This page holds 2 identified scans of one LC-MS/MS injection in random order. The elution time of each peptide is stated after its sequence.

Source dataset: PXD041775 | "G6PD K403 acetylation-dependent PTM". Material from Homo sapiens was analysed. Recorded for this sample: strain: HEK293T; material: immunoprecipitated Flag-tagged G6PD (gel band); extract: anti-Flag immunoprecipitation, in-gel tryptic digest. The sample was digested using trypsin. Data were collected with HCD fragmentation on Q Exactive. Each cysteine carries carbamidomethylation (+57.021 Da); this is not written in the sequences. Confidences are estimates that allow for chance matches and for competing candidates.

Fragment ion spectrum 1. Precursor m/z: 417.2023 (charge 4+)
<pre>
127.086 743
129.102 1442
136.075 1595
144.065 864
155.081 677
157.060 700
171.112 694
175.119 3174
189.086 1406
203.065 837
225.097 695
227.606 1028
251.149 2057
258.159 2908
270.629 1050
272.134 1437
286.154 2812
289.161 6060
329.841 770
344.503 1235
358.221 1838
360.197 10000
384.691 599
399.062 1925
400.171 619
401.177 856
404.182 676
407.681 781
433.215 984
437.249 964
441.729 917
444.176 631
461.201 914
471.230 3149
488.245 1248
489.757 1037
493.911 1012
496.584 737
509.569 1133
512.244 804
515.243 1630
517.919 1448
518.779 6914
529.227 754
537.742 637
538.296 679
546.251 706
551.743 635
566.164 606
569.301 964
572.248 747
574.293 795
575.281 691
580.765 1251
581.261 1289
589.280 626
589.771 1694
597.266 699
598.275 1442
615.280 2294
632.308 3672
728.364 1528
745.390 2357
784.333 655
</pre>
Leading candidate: NSHM(ox)NALHLGSQANR (strong); or NSH(ox)MNALHLGSQANR (very weak)
The fragments leave the site open.
Peak annotations, assuming the first: 175.119: y1, 289.161: y2, 360.197: y3, 575.281: y5, 632.308: y6, 745.390: y7, 441.729: y8++, 517.919: y14+++, 784.333: b7, 461.201: b8++, 546.251: b10++, 589.771: b11++, 272.134: y2-NH3, 471.230: y4-NH3, 615.280: y6-NH3, 728.364: y7-NH3, 433.215: y8-NH3++, 489.757: y9-NH3++, 537.742: b10-NH3++, 580.765: b11-H2O++, 581.261: b11-NH3++, 171.112: LG internal, 225.097: SH internal, 251.149: LH internal, 401.177: SQAN internal
Recorded at 28.0 min

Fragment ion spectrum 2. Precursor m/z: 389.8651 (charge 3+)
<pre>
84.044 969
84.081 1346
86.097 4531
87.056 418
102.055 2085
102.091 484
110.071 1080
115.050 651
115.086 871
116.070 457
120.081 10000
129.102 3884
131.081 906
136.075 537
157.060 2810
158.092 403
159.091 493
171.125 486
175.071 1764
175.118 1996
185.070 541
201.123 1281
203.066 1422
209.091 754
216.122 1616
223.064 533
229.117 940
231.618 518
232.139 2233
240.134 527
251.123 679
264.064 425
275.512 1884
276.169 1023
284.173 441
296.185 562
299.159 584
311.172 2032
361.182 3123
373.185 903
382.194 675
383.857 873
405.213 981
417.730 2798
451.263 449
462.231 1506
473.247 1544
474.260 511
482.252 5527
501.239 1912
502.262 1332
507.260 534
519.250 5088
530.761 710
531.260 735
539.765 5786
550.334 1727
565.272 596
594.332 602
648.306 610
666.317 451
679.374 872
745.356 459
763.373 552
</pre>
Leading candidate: FKEPFGTEGR (very strong)
Peak annotations: 175.118: y1, 232.139: y2, 361.182: y3, 462.231: y4, 231.618: y4++, 519.250: y5, 666.317: y6, 763.373: y7, 382.194: y7++, 276.169: b2, 405.213: b3, 502.262: b4, 158.092: y1-NH3, 501.239: y5-H2O, 251.123: y5-H2O++, 648.306: y6-H2O, 745.356: y7-H2O, 373.185: y7-H2O++, 383.857: precursor-H2O+++, 84.044: E-H2O immonium, 84.081: K-NH3 immonium, 102.055: E immonium, 120.081: F immonium
Recorded at 33.0 min